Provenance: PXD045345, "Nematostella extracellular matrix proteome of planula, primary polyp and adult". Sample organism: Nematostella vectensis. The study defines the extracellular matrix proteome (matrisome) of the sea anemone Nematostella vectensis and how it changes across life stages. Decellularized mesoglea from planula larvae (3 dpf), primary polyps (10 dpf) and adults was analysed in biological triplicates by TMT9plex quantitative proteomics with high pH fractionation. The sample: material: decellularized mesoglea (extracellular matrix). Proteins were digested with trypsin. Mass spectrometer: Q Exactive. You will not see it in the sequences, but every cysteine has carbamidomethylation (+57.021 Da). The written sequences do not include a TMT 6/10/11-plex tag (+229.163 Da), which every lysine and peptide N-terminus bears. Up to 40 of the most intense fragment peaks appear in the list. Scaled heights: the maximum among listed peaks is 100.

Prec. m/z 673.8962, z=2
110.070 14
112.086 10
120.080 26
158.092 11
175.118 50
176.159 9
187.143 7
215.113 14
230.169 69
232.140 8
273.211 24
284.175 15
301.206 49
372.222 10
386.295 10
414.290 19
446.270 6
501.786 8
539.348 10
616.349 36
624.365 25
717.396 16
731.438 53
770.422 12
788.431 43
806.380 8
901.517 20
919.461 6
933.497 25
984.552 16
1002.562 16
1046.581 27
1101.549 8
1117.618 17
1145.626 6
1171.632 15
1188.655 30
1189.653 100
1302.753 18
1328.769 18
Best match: AISDTALTIGR
Estimated probability: 0.99
Precursor mass error: +0.8 ppm
Share of listed intensity explained: 60%
Backbone bonds with an ion: 9 of 10
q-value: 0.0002
Source protein: AH domain-containing protein (NEMVEDRAFT_v1g228048, A7RHY1)
Observed mass: 1345.778 Da
Ion assignments: 175.118 y1 +R, 232.140 y2 +G, 446.270 y4 +TI, 731.438 y7 +TAL, 933.497 y9 +SD, 1046.581 y10 +I, 301.206 b1 +A, 414.290 b2 +I, 616.349 b4 +SD, 717.396 b5 +T, 788.431 b6 +A, 901.517 b7 +L, 1002.562 b8 +T, 158.092 y1-NH3, 215.113 y2-NH3, 770.422 b6-H2O, 984.552 b8-H2O, 273.211 a1, 386.295 a2, 112.086 imm. R-NH3, 230.169 whole tag